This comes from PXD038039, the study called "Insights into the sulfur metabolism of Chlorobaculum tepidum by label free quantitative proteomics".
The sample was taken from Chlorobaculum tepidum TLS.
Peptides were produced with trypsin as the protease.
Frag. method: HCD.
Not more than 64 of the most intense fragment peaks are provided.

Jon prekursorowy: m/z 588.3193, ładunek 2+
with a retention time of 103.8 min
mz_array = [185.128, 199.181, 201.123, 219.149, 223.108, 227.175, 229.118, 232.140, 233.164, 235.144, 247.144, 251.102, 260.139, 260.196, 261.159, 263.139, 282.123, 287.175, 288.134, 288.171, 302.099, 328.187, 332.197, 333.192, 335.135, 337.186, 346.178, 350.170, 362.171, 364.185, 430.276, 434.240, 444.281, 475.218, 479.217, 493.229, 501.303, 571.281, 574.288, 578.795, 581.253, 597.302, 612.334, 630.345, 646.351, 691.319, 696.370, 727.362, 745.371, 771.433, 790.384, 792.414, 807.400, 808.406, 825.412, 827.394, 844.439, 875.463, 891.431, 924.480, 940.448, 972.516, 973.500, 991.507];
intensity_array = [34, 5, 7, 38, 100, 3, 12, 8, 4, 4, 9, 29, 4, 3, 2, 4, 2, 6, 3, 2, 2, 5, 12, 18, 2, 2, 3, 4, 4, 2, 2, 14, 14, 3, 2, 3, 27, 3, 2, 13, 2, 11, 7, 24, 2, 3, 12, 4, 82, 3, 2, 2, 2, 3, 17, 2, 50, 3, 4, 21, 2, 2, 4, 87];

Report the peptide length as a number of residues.
The peptide is 11 residues long.

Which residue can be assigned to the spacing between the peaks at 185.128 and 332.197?
Taking the difference yields 147.069, in agreement with phenylalanine (F), residue mass 147.068.

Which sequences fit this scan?
AIFVDEGPSLK (prob. 99%)

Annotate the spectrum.
185.128: b2
201.123: internal SL
219.149: internal FV-CO
233.164: internal IF-CO
247.144: internal FV
260.196: y2
261.159: internal IF
302.099: internal DEG
332.197: b3
362.171: internal FVD
364.185: y7-H2O++
444.281: y4
501.303: y5
612.334: y6-H2O
630.345: y6
727.362: y7-H2O
745.371: y7
844.439: y8
973.500: y9-H2O
991.507: y9
Probable co-eluting peptide: SYVEVYTWK (2+, m/z 587.79): b2 251.102, y2 333.192, b3 350.170, y3 434.240, b4 479.217, y4 597.302, y5 696.370, y6 825.412, y7 924.480